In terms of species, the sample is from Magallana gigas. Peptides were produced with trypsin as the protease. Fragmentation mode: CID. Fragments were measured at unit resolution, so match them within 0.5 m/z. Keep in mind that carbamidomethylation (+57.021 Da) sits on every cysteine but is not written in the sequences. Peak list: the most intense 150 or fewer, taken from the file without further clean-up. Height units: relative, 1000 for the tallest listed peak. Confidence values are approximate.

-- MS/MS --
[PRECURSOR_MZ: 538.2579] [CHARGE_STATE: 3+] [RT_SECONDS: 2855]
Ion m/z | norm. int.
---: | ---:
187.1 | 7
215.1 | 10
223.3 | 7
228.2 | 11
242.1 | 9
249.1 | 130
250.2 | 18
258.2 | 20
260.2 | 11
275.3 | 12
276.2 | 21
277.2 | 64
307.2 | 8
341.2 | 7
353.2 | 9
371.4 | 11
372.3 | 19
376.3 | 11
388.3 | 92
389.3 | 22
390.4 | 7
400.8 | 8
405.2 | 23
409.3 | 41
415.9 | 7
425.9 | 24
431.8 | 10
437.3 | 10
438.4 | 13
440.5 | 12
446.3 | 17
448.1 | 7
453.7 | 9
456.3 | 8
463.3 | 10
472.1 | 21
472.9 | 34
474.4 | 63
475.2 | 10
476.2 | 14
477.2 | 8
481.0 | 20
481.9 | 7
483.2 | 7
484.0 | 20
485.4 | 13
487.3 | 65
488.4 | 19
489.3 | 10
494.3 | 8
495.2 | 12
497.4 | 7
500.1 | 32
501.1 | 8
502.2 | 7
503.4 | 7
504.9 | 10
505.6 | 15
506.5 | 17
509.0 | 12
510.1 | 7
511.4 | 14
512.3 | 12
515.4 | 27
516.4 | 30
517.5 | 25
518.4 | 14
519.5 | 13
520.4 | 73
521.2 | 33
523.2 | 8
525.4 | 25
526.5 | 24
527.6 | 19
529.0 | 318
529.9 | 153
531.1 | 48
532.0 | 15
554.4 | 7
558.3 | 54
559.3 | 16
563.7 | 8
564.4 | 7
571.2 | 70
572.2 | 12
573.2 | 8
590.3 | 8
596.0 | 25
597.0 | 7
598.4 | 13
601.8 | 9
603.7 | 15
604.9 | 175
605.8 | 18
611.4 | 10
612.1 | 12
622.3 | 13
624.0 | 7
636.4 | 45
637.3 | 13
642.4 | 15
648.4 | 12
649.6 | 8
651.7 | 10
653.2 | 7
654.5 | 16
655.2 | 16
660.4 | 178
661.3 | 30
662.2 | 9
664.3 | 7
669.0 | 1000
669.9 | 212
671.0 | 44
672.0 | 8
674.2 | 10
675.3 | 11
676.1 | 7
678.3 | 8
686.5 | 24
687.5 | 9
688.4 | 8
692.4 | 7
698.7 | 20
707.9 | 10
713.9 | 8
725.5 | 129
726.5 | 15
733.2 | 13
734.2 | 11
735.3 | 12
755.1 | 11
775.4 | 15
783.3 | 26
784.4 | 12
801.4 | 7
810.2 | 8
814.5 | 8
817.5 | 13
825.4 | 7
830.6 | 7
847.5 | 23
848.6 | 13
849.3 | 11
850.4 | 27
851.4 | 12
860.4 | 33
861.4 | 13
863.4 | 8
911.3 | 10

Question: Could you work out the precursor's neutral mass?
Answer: Evaluating 3 × (m/z − 1.00728) gives 1611.752 Da.

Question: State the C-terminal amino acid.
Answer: K, lysine.

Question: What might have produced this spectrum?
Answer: YLQEQFERNEEK (almost certain, 99%)

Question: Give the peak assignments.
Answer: 276.2 [y2 +EK], 669.0 [y10²⁺], 725.5 [y11²⁺ +L], 277.2 [b2 +YL], 258.2 [y2-H2O], 249.1 [a2], 388.3 [b3-NH3 or y3-NH3], 604.9 [y9²⁺ or b9²⁺]